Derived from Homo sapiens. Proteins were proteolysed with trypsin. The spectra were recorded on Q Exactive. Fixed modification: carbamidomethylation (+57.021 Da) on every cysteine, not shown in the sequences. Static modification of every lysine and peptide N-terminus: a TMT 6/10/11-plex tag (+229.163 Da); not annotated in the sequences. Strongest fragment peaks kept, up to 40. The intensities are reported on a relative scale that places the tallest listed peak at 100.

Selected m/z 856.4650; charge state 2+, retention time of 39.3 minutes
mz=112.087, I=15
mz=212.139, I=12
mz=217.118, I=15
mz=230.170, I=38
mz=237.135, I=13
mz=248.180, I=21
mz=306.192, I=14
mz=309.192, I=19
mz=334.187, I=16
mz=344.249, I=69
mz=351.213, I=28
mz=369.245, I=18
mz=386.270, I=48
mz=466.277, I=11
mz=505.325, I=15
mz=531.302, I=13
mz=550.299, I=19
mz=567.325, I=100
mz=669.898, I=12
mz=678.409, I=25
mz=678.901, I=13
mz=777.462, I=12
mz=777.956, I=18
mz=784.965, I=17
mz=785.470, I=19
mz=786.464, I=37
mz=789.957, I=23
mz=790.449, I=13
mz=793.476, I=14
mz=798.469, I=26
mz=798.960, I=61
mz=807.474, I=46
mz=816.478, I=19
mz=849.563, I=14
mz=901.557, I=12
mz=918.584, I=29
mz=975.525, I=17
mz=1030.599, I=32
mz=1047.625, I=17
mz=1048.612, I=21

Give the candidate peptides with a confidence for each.
RPRPLS(ph)EPPRPT 99%

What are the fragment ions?
217.12 = y2 +PT, 567.33 = y5 +PPR, 386.27 = b1 +R, 849.56 = b5, 550.30 = y5-17, 975.53 = y9-98, 918.58 = b6-98, 1047.63 = b7-98, 807.47 = precursor-98^2+, 351.21 = int. PRP, 112.09 = immonium R-17, 230.17 = intact tag

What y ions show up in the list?
y2 and y5.